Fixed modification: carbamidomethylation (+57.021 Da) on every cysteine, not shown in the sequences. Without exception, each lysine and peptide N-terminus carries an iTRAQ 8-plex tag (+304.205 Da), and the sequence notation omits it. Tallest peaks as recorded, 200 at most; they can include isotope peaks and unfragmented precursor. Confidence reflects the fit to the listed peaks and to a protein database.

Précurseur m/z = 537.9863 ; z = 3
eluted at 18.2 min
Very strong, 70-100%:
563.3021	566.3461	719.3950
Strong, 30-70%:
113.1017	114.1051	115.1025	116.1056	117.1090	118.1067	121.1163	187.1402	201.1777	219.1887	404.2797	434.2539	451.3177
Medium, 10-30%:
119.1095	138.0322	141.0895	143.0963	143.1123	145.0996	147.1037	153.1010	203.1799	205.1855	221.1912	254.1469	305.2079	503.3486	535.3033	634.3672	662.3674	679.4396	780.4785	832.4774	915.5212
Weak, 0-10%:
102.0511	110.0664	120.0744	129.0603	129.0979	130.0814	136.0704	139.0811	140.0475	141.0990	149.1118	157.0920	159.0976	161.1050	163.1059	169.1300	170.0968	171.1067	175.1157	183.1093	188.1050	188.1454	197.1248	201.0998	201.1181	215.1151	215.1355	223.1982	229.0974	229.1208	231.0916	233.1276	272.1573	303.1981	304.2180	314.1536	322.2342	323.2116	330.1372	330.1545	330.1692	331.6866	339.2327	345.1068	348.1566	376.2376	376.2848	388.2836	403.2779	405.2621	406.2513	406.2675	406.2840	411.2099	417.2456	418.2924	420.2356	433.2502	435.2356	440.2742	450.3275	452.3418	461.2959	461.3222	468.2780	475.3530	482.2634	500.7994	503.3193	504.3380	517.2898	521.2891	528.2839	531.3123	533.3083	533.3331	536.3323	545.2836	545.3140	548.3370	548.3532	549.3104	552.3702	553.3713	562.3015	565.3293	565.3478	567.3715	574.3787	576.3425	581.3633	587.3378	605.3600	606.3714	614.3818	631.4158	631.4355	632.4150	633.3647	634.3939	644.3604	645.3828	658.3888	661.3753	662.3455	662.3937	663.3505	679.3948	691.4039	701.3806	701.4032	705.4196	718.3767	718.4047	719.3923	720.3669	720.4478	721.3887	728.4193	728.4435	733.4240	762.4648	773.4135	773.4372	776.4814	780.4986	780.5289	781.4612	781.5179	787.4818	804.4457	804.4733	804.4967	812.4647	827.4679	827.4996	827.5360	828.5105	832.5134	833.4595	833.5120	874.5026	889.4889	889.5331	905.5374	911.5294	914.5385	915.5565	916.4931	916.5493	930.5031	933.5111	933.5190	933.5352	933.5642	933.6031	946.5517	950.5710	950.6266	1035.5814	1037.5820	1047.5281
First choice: EEVGLTLDK (0.99)
Mods: only the fixed ones
Elemental formula: C57[13C]14H122N16[15N]2O23
Mass error: +1.9 ppm
Measured neutral mass: 1610.937 Da
Order not shown by the fragments: none
Fragment matches: 719.3950 b4; 563.3021 b2; 566.3461 y2; 434.2539 b1; 451.3177 y1; 115.1025 tag reporter; 116.1056 tag reporter; 121.1163 tag reporter; 118.1067 tag reporter; 117.1090 tag reporter; 113.1017 tag reporter; 114.1051 tag reporter; 662.3674 b3; 535.3033 a2; 832.4774 b5; 119.1095 tag reporter; 679.4396 y3; 915.5212 b6-H2O; 634.3672 a3; 780.4785 y4; 662.3937 y3-NH3; 804.4733 a5; 545.2836 b2-H2O; 933.5190 b6; 406.2675 a1; 548.3370 y2-H2O; 644.3604 b3-H2O; 229.1208 int(EV); 933.5642 y6-NH3; 701.3806 b4-H2O; 330.1692 int(TLD); 549.3104 y2-NH3; 950.5710 y6; 762.4648 y4-H2O

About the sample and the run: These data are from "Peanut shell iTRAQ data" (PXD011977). Sample from Arachis hypogaea. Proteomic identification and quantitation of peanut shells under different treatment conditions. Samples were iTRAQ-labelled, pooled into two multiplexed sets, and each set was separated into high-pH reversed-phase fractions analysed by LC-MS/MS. Conditions of this sample: run type: fraction series; material: shell; extract: high-pH reversed-phase peptide fraction; itraq channels: mixed treatment conditions. The peptides come from proteins digested with trypsin. Instrument | TripleTOF 5600.